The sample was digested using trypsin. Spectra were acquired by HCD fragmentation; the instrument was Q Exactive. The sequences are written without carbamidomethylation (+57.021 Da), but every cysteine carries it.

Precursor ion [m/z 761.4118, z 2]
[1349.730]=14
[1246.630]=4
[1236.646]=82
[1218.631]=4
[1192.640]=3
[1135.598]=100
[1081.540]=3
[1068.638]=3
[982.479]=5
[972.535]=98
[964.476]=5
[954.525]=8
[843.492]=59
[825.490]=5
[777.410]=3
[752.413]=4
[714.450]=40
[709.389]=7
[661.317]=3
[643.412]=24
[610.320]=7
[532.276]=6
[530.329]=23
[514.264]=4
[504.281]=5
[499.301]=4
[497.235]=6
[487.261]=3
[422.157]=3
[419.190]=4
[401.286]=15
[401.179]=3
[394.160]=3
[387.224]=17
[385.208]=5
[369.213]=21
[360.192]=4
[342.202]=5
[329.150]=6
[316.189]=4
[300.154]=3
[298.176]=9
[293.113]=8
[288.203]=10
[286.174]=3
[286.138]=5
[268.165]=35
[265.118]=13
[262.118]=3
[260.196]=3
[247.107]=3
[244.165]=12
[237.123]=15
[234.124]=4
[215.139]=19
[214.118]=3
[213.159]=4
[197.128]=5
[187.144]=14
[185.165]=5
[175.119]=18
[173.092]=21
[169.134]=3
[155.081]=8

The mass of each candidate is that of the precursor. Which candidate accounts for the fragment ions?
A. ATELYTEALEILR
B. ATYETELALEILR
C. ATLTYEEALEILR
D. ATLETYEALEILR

Answer C: ATLTYEEALEILR.

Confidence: 99%
Fragment ions:
mz,ion
1135.598,y9
972.535,y8
1236.646,y10
843.492,y7
714.450,y6
268.165,b3-H2O
643.412,y5
530.329,y4
173.092,b2
369.213,b4-H2O
215.139,internal TL
175.119,y1
387.224,b4
401.286,y3
237.123,internal TY-CO
187.144,internal TL-CO
1349.730,y11
265.118,internal TY
288.203,y2
298.176,internal TLT-H2O
954.525,y8-H2O
155.081,b2-H2O
293.113,internal YE
532.276,b5-H2O
197.128,internal TL-H2O
825.490,y7-H2O
1218.631,y10-H2O
316.189,internal TLT
286.174,b3
661.317,b6-H2O
422.157,internal YEE
394.160,internal TYE
247.107,internal TY-H2O